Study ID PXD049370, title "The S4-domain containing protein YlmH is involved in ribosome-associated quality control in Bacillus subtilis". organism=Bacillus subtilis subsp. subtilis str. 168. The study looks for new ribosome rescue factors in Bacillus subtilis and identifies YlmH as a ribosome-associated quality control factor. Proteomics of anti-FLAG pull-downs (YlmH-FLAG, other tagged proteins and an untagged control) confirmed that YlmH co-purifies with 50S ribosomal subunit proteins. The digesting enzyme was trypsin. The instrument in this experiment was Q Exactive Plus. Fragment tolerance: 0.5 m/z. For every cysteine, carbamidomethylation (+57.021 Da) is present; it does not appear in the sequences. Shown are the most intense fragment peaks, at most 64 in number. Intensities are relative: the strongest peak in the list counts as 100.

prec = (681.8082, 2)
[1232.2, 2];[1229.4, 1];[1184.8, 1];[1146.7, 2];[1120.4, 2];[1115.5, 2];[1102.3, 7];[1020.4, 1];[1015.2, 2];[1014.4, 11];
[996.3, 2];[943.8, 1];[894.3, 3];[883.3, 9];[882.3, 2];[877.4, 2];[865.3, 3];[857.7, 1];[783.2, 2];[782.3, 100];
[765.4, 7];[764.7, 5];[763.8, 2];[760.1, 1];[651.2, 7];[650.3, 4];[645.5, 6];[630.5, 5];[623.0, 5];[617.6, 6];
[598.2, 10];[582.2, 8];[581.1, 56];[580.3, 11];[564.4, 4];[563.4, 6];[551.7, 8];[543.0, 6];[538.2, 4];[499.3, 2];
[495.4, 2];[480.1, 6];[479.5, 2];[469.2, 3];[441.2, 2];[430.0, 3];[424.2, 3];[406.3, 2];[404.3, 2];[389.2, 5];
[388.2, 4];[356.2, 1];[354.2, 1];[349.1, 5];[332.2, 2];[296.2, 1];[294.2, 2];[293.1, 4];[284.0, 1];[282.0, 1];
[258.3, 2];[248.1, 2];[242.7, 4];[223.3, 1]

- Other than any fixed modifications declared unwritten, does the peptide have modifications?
  No reportable modification.

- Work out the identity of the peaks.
  248.1 = y2, 349.1 = y3, 480.1 = y4, 581.1 = y5, 894.3 = y8, 469.2 = b4, 598.2 = b5, 782.3 = b7, 883.3 = b8, 1014.4 = b9, 1115.5 = b10, 1102.3 = y10-H2O, 580.3 = b5-H2O, 651.2 = b6-H2O, 865.3 = b8-H2O, 441.2 = a4, 582.2 = y5 13C, 783.2 = b7 13C

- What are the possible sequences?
  IEPEEALTMTND
Chance of being right: 99%

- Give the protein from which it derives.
  Uncharacterized protein YabN (yabN, P37556), residues 436 to 447.

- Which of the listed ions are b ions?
  b4, b5, b7, b8, b9 and b10.